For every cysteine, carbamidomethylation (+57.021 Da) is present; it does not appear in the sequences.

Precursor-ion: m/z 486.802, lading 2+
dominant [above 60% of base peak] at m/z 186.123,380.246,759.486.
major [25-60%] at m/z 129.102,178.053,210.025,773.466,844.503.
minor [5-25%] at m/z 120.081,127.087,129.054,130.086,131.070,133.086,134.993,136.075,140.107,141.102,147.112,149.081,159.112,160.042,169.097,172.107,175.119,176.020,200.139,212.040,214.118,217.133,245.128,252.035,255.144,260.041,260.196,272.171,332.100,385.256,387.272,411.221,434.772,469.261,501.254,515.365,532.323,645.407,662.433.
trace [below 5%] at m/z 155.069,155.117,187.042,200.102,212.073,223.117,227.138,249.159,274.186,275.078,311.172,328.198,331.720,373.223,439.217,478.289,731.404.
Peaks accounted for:
mz,ion
120.081,imm(F)
175.119,y1
200.139,b2
255.144,y2-NH3
272.171,y2
311.172,b3-NH3
328.198,b3
385.256,y3
478.289,precursor-NH3++
532.323,y4
645.407,y5
773.466,y6
844.503,y7
Call: KAQLFLPR (confidence 0.99)
Modified residues: none
Monoisotopic mass: 971.5916 Da
Explained intensity: 20%
Protein's organism: Mus musculus
Precursor neutral mass: 971.589 Da

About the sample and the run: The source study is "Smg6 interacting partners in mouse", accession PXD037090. Organism(s): Mus musculus. The digesting enzyme was trypsin. Precursors were fragmented using HCD; instrument: LTQ Orbitrap Elite.